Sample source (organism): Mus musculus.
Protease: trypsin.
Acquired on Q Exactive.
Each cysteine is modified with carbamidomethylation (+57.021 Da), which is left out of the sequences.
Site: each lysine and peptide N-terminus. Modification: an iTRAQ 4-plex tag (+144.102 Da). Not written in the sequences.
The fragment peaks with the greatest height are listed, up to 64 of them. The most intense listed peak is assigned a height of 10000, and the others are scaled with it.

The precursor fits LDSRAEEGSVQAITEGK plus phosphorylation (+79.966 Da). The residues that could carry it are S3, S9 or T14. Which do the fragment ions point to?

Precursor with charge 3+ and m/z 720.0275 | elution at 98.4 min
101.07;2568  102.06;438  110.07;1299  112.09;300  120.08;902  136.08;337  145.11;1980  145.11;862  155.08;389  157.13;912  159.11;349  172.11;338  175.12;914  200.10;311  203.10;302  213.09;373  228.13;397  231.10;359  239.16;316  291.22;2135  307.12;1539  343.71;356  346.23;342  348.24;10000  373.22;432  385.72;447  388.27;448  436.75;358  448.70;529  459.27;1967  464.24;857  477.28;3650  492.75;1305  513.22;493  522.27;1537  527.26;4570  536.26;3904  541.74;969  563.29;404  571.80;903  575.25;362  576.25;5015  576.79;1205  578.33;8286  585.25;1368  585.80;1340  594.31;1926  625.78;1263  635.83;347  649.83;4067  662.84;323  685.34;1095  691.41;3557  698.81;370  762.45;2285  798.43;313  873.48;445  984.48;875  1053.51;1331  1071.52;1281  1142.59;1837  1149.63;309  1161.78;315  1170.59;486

Fits S3, not S9: b6++ at 448.70, b7++ at 513.22 and b8++ at 541.74. S3 fits y4+ at 578.33, y5+ at 691.41 and y6+ at 762.45; the alternative, T14, fails to. S3 is the site: LDS[Phospho]RAEEGSVQAITEGK.

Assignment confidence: very high
Labelled peaks: 348.24 (y2+), 578.33 (y4+), 576.25 (b9-H2O++), 649.83 (b11-H3PO4++), 536.26 (b9-H3PO4++), 477.28 (y3+), 691.41 (y5+), 101.07 (Q immonium), 762.45 (y6+), 291.22 (y1+), 145.11 (cleaved tag), 459.27 (y3-H2O+), 585.25 (b9++), 585.80 (b10-H3PO4++), 492.75 (b8-H3PO4++), 1071.52 (b9-H3PO4+), 625.78 (b10-H2O++), 685.34 (b12-H3PO4++), 541.74 (b8++), 464.24 (b7-H3PO4++), 448.70 (b6++), 513.22 (b7++), 1170.59 (b10-H3PO4+), 873.48 (y7-NH3+), 102.06 (E immonium), 373.22 (b2+), 228.13 (internal-VQ), 213.09 (internal-TE-H2O), 698.81 (b11++), 231.10 (internal-TE), 436.75 (y7-H2O++), 172.11 (internal-QA-CO), 798.43 (b6-H3PO4+), 200.10 (internal-QA), 203.10 (internal-TE-CO), 112.09 (R-NH3 immonium)